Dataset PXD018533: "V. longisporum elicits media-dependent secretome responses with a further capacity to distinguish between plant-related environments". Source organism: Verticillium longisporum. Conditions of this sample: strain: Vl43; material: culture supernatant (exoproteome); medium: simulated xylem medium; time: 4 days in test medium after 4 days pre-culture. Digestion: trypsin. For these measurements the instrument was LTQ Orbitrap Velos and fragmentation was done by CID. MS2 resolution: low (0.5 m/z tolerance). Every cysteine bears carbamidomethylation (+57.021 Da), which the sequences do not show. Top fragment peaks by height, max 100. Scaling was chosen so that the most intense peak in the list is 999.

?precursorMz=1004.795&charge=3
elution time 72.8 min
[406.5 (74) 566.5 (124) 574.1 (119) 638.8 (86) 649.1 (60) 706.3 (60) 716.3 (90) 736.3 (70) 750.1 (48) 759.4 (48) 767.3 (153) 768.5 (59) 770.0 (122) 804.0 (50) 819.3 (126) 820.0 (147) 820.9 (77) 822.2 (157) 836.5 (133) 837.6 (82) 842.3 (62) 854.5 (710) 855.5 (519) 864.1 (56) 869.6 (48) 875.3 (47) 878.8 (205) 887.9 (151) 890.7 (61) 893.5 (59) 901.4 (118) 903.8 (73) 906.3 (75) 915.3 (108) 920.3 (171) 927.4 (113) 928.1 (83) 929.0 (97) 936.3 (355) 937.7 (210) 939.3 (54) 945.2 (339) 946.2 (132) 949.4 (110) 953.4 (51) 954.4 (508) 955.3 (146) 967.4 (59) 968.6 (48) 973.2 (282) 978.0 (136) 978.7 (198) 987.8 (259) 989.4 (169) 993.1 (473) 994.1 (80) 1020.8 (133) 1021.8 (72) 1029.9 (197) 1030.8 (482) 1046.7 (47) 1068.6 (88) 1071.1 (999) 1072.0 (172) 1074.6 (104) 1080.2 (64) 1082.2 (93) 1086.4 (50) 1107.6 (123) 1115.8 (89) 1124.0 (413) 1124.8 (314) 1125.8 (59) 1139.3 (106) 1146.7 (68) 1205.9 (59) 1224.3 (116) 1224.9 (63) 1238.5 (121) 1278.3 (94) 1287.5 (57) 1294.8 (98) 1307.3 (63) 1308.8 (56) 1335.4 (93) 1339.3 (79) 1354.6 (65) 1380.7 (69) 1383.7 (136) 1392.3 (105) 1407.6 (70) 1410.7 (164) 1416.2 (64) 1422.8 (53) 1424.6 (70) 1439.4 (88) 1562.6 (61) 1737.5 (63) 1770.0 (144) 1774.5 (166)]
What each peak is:
  767.3 y7
  854.5 y8 +S
  967.4 y9 +I
  1068.6 y10 +T
  1410.7 y14
  945.2 y18(2+)
  1029.9 y20(2+) +GI
  1287.5 y25(2+)
  954.4 b9
  1124.8 b11 +GI
  937.7 b18(2+)
  973.2 b19(2+) +A
  1224.3 b24(2+)
  949.4 y9-H2O
  1380.7 y27-H2O(2+)
  1071.1 b21-H2O(2+)
  1424.6 b28-H2O(2+)
  878.8 b17-H2O(2+) or y17-H2O(2+)
  887.9 y17(2+) or b17(2+)
  1238.5 y12 or b12
  768.5 y7 isotope
  955.3 b9 isotope
  1125.8 b11 isotope
First choice: AYGM[Oxidation]TSDLVGINSNYGDVATISNSCGTTK
Certainty: almost certain
Modified residues: oxidation on M4; Calculated mass: 3011.3488 Da; Matched intensity: 37%; Bonds covered: 10 of 28; Protein match: Pectate lyase (BN1708_003736, A0A0G4LQQ2); Organism: Verticillium longisporum; Precursor neutral mass: 3011.363 Da; Order not fixed by the main ion series: A1-M4, T5-V9, G10-I11, N12-Y15, G16-V18, N23-S24, C25-K29